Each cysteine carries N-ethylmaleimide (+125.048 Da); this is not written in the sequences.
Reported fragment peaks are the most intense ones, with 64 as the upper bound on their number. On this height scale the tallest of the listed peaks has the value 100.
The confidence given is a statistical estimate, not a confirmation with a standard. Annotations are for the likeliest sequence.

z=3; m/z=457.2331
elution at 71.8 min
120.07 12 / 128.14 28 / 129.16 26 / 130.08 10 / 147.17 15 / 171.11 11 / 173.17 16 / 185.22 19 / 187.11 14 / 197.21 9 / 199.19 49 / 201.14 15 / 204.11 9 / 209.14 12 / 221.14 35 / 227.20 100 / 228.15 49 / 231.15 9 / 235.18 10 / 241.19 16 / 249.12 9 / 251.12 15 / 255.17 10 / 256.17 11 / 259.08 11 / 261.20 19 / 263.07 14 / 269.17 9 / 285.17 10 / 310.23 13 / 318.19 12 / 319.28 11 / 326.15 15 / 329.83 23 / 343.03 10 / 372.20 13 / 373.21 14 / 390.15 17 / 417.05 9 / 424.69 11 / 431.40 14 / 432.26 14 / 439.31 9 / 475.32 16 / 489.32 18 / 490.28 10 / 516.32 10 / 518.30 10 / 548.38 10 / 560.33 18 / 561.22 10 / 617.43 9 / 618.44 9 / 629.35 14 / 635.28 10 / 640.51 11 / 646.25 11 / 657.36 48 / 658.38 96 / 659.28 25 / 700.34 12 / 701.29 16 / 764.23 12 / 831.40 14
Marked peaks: 147.17 y1; 261.20 y2; 390.15 y3; 489.32 y4; 560.33 y5; 227.20 b2; 475.32 b4; 372.20 y3-H2O; 373.21 y3-NH3; 310.23 b3-H2O; 199.19 a2; 120.07 immonium F
Best hit: LLTFMGM(+15.99)AVENK (prob. 95%) or LLTFM(+15.99)GMAVENK (prob. 5%)
Localization is not certain.
Theoretical neutral mass: 1368.6781 Da; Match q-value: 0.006; Measured neutral mass: 1368.677 Da

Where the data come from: Species listed for the study: Homo sapiens and Mus musculus. Sample conditions: extract: in-gel tryptic digest. Digestion of the proteins employed trypsin. Acquisition details: instrument Orbitrap Fusion Lumos, fragmentation HCD. MS2 resolution: low (0.5 m/z tolerance).